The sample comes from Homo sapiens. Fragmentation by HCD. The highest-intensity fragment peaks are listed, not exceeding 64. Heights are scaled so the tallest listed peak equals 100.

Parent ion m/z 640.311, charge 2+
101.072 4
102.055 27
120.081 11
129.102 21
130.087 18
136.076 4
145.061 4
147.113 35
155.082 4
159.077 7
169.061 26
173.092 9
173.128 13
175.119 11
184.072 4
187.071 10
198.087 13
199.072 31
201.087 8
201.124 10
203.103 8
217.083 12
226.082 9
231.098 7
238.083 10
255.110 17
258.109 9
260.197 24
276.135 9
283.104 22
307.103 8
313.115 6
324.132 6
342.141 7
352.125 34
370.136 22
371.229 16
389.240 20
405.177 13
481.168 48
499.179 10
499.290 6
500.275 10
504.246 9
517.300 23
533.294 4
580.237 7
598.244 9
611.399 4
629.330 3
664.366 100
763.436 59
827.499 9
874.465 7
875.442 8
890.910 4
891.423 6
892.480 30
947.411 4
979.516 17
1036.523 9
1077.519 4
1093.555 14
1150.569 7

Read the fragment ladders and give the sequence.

Precursor at m/z 640.311 and 2+, hence neutral mass 1278.607 Da.

Stepping through the y ions from the C-terminus, beginning from water plus a proton (19.018):
y1 147.113: +128.095 = K
y2 260.197: +113.084 = L/I
y3 389.240: +129.043 = E
y4 517.300: +128.060 = Q
y5 664.366: +147.066 = F
y6 763.436: +99.070 = V
y7 892.480: +129.044 = E
y8 979.516: +87.036 = S
y9 1036.523: +57.007 = G
y10 1093.555: +57.032 = G
y11 1150.569: +57.014 = G
Beyond the last y ion, up to the whole peptide (MH+): 129.05 = E

The peptide assignment is EGGGSEVFQELK, for which the calculated mass is 1278.609 Da. The steps do not tell L from I, so the letters chosen there are not shown by the ladders.

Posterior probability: 0.99
Fragment assignments:
  101.072 immonium Q
  102.055 a1
  120.081 immonium F
  129.102 y1-H2O
  130.087 y1-NH3
  145.061 internal GS
  147.113 y1
  159.077 a2
  169.061 b2-H2O
  187.071 b2
  199.072 internal SE-H2O
  217.083 internal SE
  226.082 b3-H2O
  258.109 internal QE
  260.197 y2
  276.135 internal FQ
  283.104 b4-H2O
  370.136 b5-H2O
  371.229 y3-H2O
  389.240 y3
  405.177 internal FQE
  499.179 b6-H2O
  499.290 y4-H2O
  500.275 y4-NH3
  504.246 internal EVFQ
  517.300 y4
  598.244 b7-H2O
  664.366 y5
  763.436 y6
  874.465 y7-H2O
  892.480 y7
  979.516 y8
  1036.523 y9
  1093.555 y10
  1150.569 y11